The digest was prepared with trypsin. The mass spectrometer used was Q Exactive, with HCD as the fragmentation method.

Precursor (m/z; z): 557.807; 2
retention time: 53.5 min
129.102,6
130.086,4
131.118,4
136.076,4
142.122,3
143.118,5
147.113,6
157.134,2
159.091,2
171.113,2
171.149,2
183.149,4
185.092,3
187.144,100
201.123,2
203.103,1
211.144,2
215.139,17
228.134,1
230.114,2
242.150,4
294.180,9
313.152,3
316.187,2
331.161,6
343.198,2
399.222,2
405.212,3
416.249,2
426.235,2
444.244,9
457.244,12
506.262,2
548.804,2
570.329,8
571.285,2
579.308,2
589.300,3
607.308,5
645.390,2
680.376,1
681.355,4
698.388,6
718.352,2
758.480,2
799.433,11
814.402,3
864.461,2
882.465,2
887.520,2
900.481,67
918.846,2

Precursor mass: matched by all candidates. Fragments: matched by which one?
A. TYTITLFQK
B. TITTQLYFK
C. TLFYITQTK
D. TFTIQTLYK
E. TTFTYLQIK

B
How many b and y ions match? 1 for A, 9 for B, 3 for C, 1 for D and 2 for E.

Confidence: 90%
Labelled peaks: 187.144 [a2]; 900.481 [y7]; 215.139 [b2]; 457.244 [y3]; 799.433 [y6]; 294.180 [y2]; 444.244 [int(ITTQ)]; 570.329 [y4]; 147.113 [y1]; 698.388 [y5]; 129.102 [y1-H2O]; 331.161 [int(TTQ)]; 136.076 [immonium Y]; 242.150 [int(QL)]; 681.355 [y5-NH3]; 130.086 [y1-NH3]; 313.152 [int(TTQ-H2O)]; 185.092 [int(TT-H2O)]; 405.212 [int(QLY)]; 343.198 [int(TQL)]; 230.114 [int(TQ)]; 506.262 [int(TQLY)]; 399.222 [b4-H2O]; 548.804 [parent-H2O++]; 316.187 [b3]; 882.465 [y7-H2O]; 203.103 [int(TT)]